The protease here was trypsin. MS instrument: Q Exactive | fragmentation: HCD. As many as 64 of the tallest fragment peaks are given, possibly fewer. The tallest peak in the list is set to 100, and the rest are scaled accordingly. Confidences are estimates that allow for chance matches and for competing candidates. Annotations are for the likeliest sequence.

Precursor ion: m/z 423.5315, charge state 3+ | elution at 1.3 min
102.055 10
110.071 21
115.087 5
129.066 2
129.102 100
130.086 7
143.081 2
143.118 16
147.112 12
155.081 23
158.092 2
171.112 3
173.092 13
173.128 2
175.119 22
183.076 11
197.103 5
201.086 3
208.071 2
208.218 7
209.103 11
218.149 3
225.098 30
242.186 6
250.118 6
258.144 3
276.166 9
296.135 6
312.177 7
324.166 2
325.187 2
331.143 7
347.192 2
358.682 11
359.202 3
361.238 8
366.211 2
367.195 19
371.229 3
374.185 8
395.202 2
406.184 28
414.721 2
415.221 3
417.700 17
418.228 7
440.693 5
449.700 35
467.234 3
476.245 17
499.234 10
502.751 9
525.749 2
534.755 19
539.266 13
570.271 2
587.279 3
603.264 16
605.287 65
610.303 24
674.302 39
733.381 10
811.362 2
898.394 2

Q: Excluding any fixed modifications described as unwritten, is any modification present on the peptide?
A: Yes. Reportable: oxidation on M10.

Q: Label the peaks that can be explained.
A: 102.055 a1, 110.071 immonium H, 158.092 y1-NH3, 173.092 a2, 175.119 y1, 183.076 b2-H2O, 201.086 b2, 258.144 AVS internal, 296.135 SHA internal, 312.177 y2, 324.166 VSH internal, 374.185 y7-CH4SO 2+, 395.202 AVSH internal, 406.184 y7 2+, 417.700 y8-CH4SO 2+, 440.693 y8-H2O 2+, 449.700 y8 2+, 467.234 y9-CH4SO 2+, 499.234 y9 2+, 502.751 y10-CH4SO 2+, 525.749 y10-H2O 2+, 534.755 y10 2+, 539.266 y5-CH4SO, 570.271 y11 2+, 603.264 y5, 610.303 y6-CH4SO, 674.302 y6, 811.362 y7, 898.394 y8

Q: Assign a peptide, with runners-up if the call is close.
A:
1. EAAVSHAGSM(ox)HR (confidence 0.99)

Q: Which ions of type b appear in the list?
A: b2.

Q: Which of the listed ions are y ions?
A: y1, y2, y5, y6, y7, y8, y9, y10 and y11.

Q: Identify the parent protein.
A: Nck-associated protein 1 (NCKAP1, Q9Y2A7), residues 329 to 340.

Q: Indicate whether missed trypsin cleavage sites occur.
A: No, none.